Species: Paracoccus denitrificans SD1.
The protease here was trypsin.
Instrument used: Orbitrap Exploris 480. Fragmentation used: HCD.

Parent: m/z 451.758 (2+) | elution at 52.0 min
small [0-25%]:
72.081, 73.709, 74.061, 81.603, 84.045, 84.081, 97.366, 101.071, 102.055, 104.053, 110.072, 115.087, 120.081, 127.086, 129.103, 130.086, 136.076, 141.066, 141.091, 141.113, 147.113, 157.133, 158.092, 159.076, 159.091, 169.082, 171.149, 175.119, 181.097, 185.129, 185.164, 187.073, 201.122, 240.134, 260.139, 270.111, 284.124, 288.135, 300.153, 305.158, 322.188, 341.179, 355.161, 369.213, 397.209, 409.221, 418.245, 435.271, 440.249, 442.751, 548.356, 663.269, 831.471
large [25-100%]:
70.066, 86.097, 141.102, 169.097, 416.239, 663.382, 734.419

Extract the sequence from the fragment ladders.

The neutral mass is 901.501 Da for the 2+ precursor at m/z 451.758.

From a start of water plus a proton (19.018), the y ions read from the C-terminal end:
y1 175.119: +156.101 = R
y2 322.188: +147.069 = F
y3 435.271: +113.083 = L/I
y4 548.356: +113.085 = L/I
y5 663.382: +115.026 = D
y6 734.419: +71.037 = A
y7 831.471: +97.052 = P
Final y -> MH+: 71.04 = A

b series | from N-terminus | start H+ (1.007):
b2 169.097: +168.090 = perhaps A + P (order unknown)
b3 240.134: +71.037 = A
b4 355.161: +115.027 = D

For the matched peptide, APADIIFR, the calculated mass is 901.502 Da. The steps do not tell L from I, so the letters chosen there are not shown by the ladders.

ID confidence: secure, 99%
Fragment annotation:
imm. P	70.066
imm. L/I	86.097
imm. F	120.081
a2	141.102
y1-17	158.092
int AD-28	159.076
b2	169.097
y1	175.119
int AD	187.073
b3	240.134
int PAD	284.124
int ADI	300.153
y2-17	305.158
y2	322.188
b4	355.161
int PADI	397.209
y7^2+	416.239
y3-17	418.245
y3	435.271
precursor-18^2+	442.751
y4	548.356
y5	663.382
y6	734.419
y7	831.471